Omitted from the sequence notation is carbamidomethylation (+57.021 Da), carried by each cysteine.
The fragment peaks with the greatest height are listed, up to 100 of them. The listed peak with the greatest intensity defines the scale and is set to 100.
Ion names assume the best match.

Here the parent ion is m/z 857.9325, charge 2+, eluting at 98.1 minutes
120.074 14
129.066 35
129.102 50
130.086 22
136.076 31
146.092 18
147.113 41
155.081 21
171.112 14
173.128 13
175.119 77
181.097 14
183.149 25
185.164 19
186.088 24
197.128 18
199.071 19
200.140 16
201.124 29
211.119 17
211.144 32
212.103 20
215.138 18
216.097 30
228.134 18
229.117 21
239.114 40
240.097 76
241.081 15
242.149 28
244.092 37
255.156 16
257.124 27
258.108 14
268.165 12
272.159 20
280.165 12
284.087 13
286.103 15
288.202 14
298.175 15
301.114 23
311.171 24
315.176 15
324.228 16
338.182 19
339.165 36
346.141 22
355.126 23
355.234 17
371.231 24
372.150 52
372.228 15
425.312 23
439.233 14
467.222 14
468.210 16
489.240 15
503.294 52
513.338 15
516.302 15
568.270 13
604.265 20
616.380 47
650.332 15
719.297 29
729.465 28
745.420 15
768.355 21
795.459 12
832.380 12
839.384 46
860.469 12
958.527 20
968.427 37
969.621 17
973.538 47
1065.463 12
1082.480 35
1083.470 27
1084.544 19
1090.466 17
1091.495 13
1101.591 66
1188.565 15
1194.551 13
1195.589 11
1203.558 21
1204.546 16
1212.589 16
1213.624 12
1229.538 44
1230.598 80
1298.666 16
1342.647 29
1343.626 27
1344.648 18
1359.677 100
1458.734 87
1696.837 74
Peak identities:
175.119: y1+
288.202: y2+
503.294: y4+
616.380: y5+
729.465: y6+
973.538: y8+
1101.591: y9+
1359.677: y11+
1458.734: y12+
257.124: b2+
1212.589: b10+
372.228: y3-NH3+
1084.544: y9-NH3+
1213.624: y10-NH3+
1342.647: y11-NH3+
239.114: b2-H2O+
240.097: b2-NH3+
338.182: b3-H2O+
339.165: b3-NH3+
467.222: b4-H2O+
468.210: b4-NH3+
1082.480: b9-NH3+
1194.551: b10-H2O+
Hits:
1. QQVEEQDEIINTLR, probability 99%
Mods: none | Molecular formula: C71H119N21O28 | Mass error: -1.7 ppm | Matched intensity: 34% | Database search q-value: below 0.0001 | Protein: Kinesin heavy chain (A0A3Q0KBF8) | Protein's organism: Schistosoma mansoni | Order not shown by the fragments: D7-E8, N11-T12
Probably co-isolated: NEQLFNEAAEEYTR [z=2] - b2+ 244.092, b3+ 372.150, y3+ 439.233, y4+ 568.270, y6+ 768.355, y7+ 839.384, y8+ 968.427, y10+ 1229.538

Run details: Sample origin: Schistosoma mansoni. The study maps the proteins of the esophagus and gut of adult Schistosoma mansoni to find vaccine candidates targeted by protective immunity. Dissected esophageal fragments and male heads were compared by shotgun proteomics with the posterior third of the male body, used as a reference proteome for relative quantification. The sample: material: male posterior third (back end); time: adult, 45 days after mouse infection; sex: male. enzyme=trypsin.